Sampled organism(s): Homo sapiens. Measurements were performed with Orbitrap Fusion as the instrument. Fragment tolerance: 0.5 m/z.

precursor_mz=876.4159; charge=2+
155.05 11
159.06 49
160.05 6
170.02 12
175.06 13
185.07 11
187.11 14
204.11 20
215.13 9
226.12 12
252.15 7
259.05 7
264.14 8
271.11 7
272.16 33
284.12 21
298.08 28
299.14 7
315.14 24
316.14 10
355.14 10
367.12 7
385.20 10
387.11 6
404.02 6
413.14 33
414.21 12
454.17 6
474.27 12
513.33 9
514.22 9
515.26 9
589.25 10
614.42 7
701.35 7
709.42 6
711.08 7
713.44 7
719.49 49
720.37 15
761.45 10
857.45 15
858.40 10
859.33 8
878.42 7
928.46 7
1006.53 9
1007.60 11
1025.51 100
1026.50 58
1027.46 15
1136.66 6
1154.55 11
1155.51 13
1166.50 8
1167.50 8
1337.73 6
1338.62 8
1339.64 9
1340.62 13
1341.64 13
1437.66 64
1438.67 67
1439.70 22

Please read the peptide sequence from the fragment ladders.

The precursor m/z of 876.4159 at charge 2+ translates to a neutral mass of 1750.817 Da.

We read the y series from the C-terminus, starting from water plus a proton (19.018):
y(n) 185.07: +166.05 = an unread stretch
y(n) 272.16: +87.09 = S
y(n) 387.11: +114.95 = D
y(n) 515.26: +128.15 = K/Q
y(n) 614.42: +99.16 = V
y(n) 713.44: +99.02 = V
y(n) 857.45: +144.01 = possibly G + S
y(n) 928.46: +71.01 = A
y(n) 1025.51: +97.05 = P
y(n) 1154.55: +129.04 = E
y(n) 1340.62: +186.07 = possibly W, or A + D, or E + G, or S + V
y(n) 1437.66: +97.04 = P
The whole peptide (MH+) lies 314.16 above the last y ion, matching possibly K/Q + W

Reading, N- to C-terminus: [314.16 Da]P[186.07 Da]EPA[144.01 Da]VV(K/Q)DS[166.05 Da] (unresolved stretches are given as masses).

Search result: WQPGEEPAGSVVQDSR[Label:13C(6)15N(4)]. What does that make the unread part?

The gap of 314.16 is WQ, calculated 314.138.
The gap of 186.07 is GE, calculated 186.064.
The gap of 144.01 is GS, calculated 144.053.
The gap of 166.05 is R[Label:13C(6)15N(4)], calculated 166.109.
Calculated mass 1750.815 Da; observed 1750.817 Da.

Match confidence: very high
Peaks accounted for: {"y10": 1025.51, "y14 13C": 1438.67, "y14": 1437.66, "y10 13C": 1026.50, "y14 2+": 719.49, "y2": 272.16, "b2-NH3": 298.08, "b2": 315.14, "y8": 857.45, "y13 13C": 1341.64, "y13": 1340.62, "y10-H2O": 1007.60, "y11": 1154.55, "y1": 185.07, "y8 13C": 858.40, "y4": 515.26, "y10 2+": 513.33, "y6": 713.44, "y5": 614.42, "y9": 928.46, "b8-NH3": 878.42, "a13": 1337.73, "y3": 387.11, "b6-H2O": 709.42, "y11-H2O": 1136.66}